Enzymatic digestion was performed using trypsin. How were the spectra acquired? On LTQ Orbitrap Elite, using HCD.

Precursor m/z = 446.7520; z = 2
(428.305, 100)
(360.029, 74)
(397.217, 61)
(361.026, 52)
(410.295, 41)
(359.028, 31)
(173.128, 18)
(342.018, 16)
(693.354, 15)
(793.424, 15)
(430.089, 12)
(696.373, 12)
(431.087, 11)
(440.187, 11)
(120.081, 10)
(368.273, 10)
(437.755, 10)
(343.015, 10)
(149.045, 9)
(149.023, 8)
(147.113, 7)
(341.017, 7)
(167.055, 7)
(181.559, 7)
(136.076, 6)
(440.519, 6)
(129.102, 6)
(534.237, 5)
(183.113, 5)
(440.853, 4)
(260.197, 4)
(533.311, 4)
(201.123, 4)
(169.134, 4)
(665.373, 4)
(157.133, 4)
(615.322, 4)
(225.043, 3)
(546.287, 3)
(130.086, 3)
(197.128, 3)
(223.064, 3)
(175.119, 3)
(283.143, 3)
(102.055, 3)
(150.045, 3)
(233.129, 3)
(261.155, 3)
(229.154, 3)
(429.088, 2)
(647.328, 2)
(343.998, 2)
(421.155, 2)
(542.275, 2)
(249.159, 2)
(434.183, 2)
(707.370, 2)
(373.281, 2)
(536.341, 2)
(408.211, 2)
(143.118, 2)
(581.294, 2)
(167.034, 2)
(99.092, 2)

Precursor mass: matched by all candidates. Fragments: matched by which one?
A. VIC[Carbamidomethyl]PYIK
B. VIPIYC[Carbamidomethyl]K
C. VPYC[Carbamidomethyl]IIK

VPYC[Carbamidomethyl]IIK (C).

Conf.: confident, 99%
Peak annotations: 129.102 y1-H2O, 130.086 y1-NH3, 136.076 imm(Y), 147.113 y1, 169.134 a2, 197.128 b2, 260.197 y2, 373.281 y3, 397.217 y6++, 533.311 y4, 696.373 y5, 793.424 y6